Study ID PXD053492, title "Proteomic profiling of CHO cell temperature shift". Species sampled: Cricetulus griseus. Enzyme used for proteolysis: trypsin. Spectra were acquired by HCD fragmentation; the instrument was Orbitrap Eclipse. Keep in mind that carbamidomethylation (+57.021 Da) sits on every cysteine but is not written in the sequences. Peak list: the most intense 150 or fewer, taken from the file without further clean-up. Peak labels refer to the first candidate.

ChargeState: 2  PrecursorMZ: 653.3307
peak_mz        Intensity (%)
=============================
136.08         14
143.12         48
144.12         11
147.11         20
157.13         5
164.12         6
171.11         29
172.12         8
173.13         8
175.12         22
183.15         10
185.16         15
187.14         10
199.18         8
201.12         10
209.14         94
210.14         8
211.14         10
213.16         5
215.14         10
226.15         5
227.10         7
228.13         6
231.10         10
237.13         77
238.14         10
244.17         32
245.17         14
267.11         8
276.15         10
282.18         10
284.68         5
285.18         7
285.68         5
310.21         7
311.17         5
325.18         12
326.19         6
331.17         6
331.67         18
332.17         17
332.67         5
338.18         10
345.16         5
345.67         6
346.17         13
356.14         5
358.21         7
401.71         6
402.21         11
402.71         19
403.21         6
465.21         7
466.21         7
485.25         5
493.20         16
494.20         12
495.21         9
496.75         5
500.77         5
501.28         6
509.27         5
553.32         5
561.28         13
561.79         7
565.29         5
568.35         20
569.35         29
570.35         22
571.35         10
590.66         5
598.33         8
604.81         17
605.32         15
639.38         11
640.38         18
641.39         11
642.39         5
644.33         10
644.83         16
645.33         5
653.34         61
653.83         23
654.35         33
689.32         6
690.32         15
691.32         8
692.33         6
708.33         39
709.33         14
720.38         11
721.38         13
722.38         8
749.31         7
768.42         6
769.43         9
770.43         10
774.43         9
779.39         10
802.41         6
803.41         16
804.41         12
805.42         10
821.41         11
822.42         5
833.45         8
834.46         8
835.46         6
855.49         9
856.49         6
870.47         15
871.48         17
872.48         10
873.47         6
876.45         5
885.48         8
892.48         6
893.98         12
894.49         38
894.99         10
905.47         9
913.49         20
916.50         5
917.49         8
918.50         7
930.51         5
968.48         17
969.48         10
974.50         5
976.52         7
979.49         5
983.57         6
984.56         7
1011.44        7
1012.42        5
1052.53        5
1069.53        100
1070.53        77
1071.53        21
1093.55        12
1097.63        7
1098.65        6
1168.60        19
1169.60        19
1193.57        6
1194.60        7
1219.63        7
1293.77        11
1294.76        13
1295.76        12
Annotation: y1 at 175.12 | y6 at 708.33 | y7 at 821.41 | y8 at 968.48 | y9 at 1069.53 | y10 at 1168.60 | b2 at 237.13 | b3 at 338.18 | b4 at 485.25 | b5 at 598.33 | y6-H2O at 690.32 | y6-H2O++ at 345.67 | y7-H2O++ at 402.21 | a2 at 209.14 | prec-H2O++ at 644.33 | a2 isotope at 210.14 | b2 isotope at 238.14 | y6-H2O isotope at 691.32 | y6-H2O 2nd isotope at 692.33 | y6 isotope at 709.33 | y7 isotope at 822.42 | y8 isotope at 969.48 | y9 isotope at 1070.53 | y9 2nd isotope at 1071.53 | y10 isotope at 1169.60
Match: HVTFLPSFSDR (0.99)
Error: -3.4 ppm
Intensity explained: 31%
Another precursor seems to contribute: VAPEEHPVLLTEAPLNPK (3+), giving y1 at 147.11 | b2 at 171.11 | y2 at 244.17 | y3 at 358.21 | y5 at 568.35 | y6 at 639.38 | y7 at 768.42